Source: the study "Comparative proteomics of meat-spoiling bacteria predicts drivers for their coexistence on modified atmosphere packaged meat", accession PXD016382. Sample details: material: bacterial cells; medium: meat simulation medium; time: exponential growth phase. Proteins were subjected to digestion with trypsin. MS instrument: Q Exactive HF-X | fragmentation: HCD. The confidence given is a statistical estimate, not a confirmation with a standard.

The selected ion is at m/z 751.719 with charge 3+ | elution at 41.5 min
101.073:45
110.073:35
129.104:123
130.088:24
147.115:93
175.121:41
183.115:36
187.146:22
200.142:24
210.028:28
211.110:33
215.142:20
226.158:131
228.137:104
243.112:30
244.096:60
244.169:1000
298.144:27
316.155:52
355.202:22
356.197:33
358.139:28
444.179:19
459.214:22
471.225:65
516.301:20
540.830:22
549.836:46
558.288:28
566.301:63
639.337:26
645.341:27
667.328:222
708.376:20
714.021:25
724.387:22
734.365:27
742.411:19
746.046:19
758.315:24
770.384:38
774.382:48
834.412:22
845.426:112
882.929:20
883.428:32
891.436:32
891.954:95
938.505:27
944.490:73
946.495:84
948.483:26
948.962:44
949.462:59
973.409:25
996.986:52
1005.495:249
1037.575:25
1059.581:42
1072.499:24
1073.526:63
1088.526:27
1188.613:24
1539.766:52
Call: LNQDPEKLVQSHDYNLDPK (99%)
Cleavages seen: 10 of 18
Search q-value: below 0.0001
Precursor neutral mass: 2252.135 Da
Stretches of unproven order: P5-L8, Q10-Y14, L16-D17
Peak labels: 147.12: y1, 244.17: y2, 714.02: y18^3, 228.14: b2, 356.20: b3, 471.23: b4, 938.51: b8, 1037.58: b9, 834.41: b14^2, 891.44: b15^2, 1005.50: b17^2, 129.10: y1-18, 130.09: y1-17, 226.16: y2-18, 211.11: b2-17, 882.93: b15-17^2, 996.99: b17-17^2, 200.14: a2, 746.05: prec-17^3, 243.11: internal-NQ, 244.10: internal-QD, 355.20: internal-PEK, 358.14: internal-NQD, 101.07: imm Q, 110.07: imm H, 883.43: b15-17^2+i